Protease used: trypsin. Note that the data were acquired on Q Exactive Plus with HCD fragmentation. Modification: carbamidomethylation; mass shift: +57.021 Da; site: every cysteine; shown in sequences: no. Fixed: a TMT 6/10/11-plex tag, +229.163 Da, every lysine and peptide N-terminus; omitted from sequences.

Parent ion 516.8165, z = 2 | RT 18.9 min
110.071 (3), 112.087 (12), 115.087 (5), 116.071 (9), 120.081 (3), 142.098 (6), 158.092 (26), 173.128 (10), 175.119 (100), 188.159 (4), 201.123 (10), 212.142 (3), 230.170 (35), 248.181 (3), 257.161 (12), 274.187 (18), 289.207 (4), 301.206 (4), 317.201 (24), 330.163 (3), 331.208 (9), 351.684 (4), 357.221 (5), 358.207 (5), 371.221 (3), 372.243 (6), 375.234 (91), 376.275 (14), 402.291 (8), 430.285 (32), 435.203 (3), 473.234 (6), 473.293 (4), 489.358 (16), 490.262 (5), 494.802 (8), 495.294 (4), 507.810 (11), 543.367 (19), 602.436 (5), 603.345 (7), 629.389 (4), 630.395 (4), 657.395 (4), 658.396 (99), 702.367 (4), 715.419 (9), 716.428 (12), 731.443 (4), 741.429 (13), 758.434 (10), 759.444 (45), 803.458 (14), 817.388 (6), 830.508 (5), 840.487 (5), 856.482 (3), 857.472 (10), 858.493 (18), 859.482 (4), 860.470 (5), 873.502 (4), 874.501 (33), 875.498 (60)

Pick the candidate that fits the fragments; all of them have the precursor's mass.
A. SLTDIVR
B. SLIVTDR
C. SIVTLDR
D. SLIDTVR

D, that is, SLIDTVR.

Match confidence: confident
Ion assignments:
imm(R-NH3) 112.087
y1-NH3 158.092
int(TV-CO) 173.128
y1 175.119
int(TV) 201.123
intact tag 230.170
y2-NH3 257.161
y2 274.187
a1 289.207
b1 317.201
int(IDT) 330.163
y3-H2O 357.221
y3-NH3 358.207
y3 375.234
a2 402.291
b2 430.285
y4-NH3 473.234
y4 490.262
precursor-H2O²⁺ 507.810
b3 543.367
y5 603.345
b4 658.396
y6 716.428
b5-H2O 741.429
b5 759.444